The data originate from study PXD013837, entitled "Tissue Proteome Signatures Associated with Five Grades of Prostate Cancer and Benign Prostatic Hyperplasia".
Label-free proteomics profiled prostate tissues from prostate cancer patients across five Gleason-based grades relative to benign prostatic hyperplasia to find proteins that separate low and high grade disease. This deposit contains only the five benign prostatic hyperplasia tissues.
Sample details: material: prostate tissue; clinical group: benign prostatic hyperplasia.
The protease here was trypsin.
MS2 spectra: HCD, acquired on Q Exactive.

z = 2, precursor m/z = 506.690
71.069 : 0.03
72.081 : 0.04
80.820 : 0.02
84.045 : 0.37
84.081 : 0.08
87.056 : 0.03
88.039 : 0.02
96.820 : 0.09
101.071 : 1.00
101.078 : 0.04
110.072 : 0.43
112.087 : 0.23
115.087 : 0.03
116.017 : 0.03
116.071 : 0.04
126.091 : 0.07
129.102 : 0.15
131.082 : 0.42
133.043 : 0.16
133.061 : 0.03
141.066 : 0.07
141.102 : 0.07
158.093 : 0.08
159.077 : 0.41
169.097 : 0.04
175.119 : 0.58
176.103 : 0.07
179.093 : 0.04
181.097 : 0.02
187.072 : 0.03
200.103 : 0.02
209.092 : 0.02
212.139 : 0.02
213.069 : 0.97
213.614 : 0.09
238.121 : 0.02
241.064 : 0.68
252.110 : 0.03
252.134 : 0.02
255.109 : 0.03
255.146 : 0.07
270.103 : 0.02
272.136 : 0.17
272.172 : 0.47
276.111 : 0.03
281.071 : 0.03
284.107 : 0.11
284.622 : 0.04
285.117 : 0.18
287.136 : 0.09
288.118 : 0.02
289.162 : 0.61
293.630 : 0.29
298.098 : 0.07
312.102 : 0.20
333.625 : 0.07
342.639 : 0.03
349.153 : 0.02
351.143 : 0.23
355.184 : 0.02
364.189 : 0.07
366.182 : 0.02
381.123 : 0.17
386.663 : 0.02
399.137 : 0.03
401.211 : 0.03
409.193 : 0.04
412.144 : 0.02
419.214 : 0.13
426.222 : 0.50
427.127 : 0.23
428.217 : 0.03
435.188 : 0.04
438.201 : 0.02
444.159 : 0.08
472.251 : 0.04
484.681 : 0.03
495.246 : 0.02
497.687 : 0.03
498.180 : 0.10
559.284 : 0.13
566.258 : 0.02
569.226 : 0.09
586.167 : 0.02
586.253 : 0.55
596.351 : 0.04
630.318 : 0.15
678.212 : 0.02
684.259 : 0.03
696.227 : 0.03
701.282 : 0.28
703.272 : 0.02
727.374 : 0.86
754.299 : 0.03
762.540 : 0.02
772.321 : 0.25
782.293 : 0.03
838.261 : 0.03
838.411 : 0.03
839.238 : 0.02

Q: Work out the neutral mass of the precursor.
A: 1011.365 Da, where the mass equals 2 times (m/z − 1.00728).

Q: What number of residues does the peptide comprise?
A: The peptide is 8 residues long.

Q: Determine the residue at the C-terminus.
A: Arginine, written R.

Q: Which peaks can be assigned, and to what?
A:
175.119  y1+ +R
289.162  y2+ +N
426.222  y3+ +H
586.253  y4+ +C[+57.0215]
293.630  y4++
701.282  y5+ +D
351.143  y5++
772.321  y6+ +A
386.663  y6++
435.188  y7++ +P
241.064  b2+ +C[+39.9949]P
312.102  b3+ +A
427.127  b4+ +D
838.261  b7+ +C[+57.0215]HN
158.093  y1-NH3+
272.136  y2-NH3+
409.193  y3-NH3+
569.226  y4-NH3+
285.117  y4-NH3++
684.259  y5-NH3+
754.299  y6-H2O+
116.017  a1+
213.069  a2+
284.107  a3+
497.687  parent-H2O++
498.180  parent-NH3++
141.102  internal PA-CO
159.077  internal AD-CO
169.097  internal PA
187.072  internal AD
252.110  internal HN
270.103  internal C[+57.0215]H-CO
298.098  internal C[+57.0215]H
87.056  N immonium
88.039  D immonium
110.072  H immonium
112.087  R-NH3 immonium
133.043  C(cam) immonium

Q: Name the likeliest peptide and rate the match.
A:
- C[+39.9949]PADC[+57.0215]HNR | fairly confident, 90%

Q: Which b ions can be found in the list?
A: b2, b3, b4 and b7.

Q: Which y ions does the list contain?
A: y1, y2, y3, y4, y5, y6 and y7.